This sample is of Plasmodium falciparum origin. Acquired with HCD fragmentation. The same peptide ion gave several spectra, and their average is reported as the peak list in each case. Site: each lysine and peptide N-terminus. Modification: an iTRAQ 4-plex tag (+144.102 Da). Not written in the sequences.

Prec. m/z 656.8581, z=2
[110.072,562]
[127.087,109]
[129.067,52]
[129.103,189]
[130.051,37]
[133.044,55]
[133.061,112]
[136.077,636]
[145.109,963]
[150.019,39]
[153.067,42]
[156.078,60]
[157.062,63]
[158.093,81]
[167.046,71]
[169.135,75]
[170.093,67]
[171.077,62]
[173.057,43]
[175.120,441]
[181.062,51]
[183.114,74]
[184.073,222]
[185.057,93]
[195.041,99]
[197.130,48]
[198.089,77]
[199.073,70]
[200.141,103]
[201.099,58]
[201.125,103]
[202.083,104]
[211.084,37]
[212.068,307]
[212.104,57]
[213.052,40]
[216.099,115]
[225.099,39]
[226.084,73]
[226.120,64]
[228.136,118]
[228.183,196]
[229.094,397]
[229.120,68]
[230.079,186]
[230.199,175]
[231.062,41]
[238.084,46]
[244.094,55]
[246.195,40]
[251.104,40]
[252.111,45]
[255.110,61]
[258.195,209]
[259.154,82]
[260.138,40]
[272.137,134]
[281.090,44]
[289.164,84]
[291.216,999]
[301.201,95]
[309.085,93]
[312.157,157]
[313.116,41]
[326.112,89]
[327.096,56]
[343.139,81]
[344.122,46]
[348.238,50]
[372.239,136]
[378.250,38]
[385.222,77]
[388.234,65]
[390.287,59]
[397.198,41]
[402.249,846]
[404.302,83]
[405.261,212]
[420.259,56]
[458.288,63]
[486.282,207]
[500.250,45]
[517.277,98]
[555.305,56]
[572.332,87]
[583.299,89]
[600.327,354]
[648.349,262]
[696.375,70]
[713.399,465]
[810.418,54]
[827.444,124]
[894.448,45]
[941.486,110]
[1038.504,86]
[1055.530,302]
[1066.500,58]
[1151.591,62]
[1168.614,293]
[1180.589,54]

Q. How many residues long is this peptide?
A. 10 residues long.

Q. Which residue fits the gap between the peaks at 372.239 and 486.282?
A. The observed gap, 114.043, agrees with the residue mass of asparagine (N), 114.043.

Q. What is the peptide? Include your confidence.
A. LNNNPVDLNR, probability 99%

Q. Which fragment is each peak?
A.
whole tag 145.109
y1-NH3 158.093
y1 175.120
a1 230.199
b1 258.195
y2-NH3 272.137
y2 289.164
internal-PVD 312.157
internal-NNN 343.139
b2 372.239
y3-NH3 385.222
y3 402.249
a3 458.288
b3 486.282
y4-NH3 500.250
y4 517.277
a4 572.332
b4-NH3 583.299
b4 600.327
parent-NH3^2+ 648.349
y6-NH3 696.375
y6 713.399
y7-NH3 810.418
y7 827.444
b7-NH3 894.448
y8 941.486
y9-NH3 1038.504
y9 1055.530

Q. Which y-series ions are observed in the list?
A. y1, y2, y3, y4, y6, y7, y8 and y9.

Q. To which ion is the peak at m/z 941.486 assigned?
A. The peak at m/z 941.486 comes from y8, that is, the last 8 residues (NNPVDLNR), charge 1+.

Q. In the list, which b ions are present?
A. b1, b2, b3 and b4.